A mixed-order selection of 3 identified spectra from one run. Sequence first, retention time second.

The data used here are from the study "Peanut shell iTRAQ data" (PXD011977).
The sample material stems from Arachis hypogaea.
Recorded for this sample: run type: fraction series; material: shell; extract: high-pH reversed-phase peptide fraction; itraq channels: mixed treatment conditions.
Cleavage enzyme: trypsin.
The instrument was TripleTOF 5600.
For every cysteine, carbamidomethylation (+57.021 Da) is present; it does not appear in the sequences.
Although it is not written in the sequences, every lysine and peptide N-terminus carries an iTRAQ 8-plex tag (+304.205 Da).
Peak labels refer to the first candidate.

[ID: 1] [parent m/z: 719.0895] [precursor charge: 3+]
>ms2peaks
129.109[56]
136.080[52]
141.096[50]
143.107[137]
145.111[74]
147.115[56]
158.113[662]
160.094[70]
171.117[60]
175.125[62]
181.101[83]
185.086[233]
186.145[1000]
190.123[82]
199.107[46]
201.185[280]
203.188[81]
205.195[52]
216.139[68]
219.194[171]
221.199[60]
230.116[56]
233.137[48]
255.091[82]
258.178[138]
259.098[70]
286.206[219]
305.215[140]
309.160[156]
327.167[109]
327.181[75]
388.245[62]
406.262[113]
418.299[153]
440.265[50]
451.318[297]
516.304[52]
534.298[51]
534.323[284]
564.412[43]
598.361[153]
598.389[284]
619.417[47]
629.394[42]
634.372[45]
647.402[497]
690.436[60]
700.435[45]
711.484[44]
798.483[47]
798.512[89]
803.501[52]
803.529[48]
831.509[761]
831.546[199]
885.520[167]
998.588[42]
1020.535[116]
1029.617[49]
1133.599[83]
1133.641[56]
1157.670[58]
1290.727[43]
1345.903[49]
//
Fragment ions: 831.509 -> b5 | 647.402 -> b3 | 451.318 -> y1 | 534.323 -> b2 | 598.389 -> y2 | 885.520 -> y5 | 305.215 -> whole tag | 406.262 -> b1 | 327.167 -> internal-PTQ | 798.512 -> y4 | 1157.670 -> b8 | 516.304 -> b2-H2O | 1029.617 -> b7 | 803.529 -> a5 | 619.417 -> a3 | 700.435 -> b4-H2O | 711.484 -> y3 | 629.394 -> b3-H2O
Sequences that fit:
  TQLALPTQISSLFK (0.99)
Retention time: 47.1 min

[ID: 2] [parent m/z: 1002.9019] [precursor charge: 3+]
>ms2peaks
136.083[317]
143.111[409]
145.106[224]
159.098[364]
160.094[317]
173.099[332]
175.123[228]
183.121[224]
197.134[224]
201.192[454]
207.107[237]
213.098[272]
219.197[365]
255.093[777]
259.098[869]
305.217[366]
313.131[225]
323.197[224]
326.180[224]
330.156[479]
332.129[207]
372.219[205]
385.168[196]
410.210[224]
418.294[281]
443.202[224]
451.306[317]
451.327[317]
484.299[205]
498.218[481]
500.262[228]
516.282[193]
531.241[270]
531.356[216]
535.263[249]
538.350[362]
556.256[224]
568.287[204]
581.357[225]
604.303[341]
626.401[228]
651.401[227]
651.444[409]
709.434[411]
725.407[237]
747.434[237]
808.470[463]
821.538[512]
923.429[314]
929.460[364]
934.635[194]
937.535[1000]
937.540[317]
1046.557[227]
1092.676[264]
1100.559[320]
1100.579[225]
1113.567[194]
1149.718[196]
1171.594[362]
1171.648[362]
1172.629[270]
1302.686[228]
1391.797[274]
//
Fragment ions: 937.535 -> b5 | 821.538 -> y5 | 651.444 -> y3 | 538.350 -> y2 | 1171.648 -> b7 | 451.327 -> y1 | 418.294 -> b1 | 1391.797 -> y12 | 1092.676 -> y8 | 1302.686 -> b8 | 581.357 -> b2 | 1100.579 -> b6 | 332.129 -> internal-AME | 1149.718 -> y9 | 934.635 -> y6
Sequences that fit:
  LYQVEYAMEAIGNAGSAIGILSK (0.99)
Retention time: 61.7 min

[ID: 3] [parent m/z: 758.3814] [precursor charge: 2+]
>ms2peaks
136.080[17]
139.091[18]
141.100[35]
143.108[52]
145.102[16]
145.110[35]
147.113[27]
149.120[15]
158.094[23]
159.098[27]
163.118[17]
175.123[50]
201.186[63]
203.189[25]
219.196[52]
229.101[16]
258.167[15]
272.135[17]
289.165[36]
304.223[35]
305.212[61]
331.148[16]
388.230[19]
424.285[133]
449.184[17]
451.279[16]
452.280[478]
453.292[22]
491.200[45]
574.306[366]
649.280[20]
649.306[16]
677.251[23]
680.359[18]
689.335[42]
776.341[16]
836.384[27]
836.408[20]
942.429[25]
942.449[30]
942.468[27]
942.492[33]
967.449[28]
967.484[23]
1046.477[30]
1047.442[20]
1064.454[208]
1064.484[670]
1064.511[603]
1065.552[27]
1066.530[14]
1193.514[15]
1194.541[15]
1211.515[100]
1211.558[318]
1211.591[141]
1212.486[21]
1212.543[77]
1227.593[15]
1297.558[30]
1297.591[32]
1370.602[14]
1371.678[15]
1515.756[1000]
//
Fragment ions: 1064.511 -> y9 | 452.280 -> b1 | 574.306 -> y5 | 424.285 -> a1 | 305.212 -> whole tag | 689.335 -> y6 | 289.165 -> y3 | 1046.477 -> y9-H2O | 967.449 -> y8 | 942.468 -> b5 | 158.094 -> y1-NH3 | 836.408 -> y7 | 388.230 -> y4 | 272.135 -> y3-NH3 | 449.184 -> internal-FDW | 776.341 -> internal-PMFDWV
Sequences that fit:
  FPMFDWVGGR (0.99)
Retention time: 48.6 min